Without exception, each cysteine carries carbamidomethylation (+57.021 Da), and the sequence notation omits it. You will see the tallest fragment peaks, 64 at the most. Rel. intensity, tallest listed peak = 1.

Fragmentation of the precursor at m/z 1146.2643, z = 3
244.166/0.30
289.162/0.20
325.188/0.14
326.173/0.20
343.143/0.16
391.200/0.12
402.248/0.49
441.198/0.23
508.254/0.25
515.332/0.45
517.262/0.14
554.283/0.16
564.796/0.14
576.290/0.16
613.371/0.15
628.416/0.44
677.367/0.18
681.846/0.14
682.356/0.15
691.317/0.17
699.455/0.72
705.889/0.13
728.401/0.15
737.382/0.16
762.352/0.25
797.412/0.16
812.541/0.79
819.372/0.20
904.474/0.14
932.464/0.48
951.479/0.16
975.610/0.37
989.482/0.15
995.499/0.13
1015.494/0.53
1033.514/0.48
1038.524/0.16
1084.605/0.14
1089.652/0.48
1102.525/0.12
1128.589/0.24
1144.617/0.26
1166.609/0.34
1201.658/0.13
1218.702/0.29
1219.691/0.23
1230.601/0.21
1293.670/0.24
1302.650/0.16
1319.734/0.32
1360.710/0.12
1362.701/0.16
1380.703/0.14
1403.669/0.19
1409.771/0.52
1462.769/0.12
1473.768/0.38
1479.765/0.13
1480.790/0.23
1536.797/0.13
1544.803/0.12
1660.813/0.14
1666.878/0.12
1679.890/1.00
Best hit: GPAAAAHDAGITIFSVGVAWAPLDDLKDM[Oxidation]ASKPK
How sure: 0.90
Other candidates: nothing close
Modified residues: oxidation on M29; Calculated monoisotopic mass: 3435.7497 Da; Intensity explained: 43%; Cleavages seen: 14 of 33; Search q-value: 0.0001; Residues the ladder does not order: G1-H7, I13-F14, V18-W20, P22-D28, M29-K32, P33-K34
Peak assignments: b12-H2O at 1015.494, y13-CH4SO at 1409.771, b11 at 932.464, b12 at 1033.514, y13 at 1473.768, y2 at 244.166, b9 at 762.352, b12-H2O 2+ at 508.254, b13-H2O at 1128.589, b14 at 1293.670, internal-PLDD at 441.198, b10 at 819.372, internal-PLD at 326.173, y6 at 677.367, b8 at 691.317, b15-H2O at 1362.701, y13 2+ at 737.382, b7 at 576.290, internal-PLDDL at 554.283, y6-CH4SO at 613.371, y7-CH4SO at 728.401, b12 2+ at 517.262, y10-CH4SO at 1084.605, b15 at 1380.703, b13-H2O 2+ at 564.796, b15-H2O 2+ at 681.846, b16 at 1479.765, b17 at 1536.797, y14 at 1544.803, internal-FSVG at 391.200, y15-CH4SO at 1666.878

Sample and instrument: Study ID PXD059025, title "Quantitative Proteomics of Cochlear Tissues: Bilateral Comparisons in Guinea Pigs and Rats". Organisms in this study: Rattus norvegicus and Cavia porcellus. Digestion: trypsin. Spectra were recorded on Q Exactive using HCD fragmentation.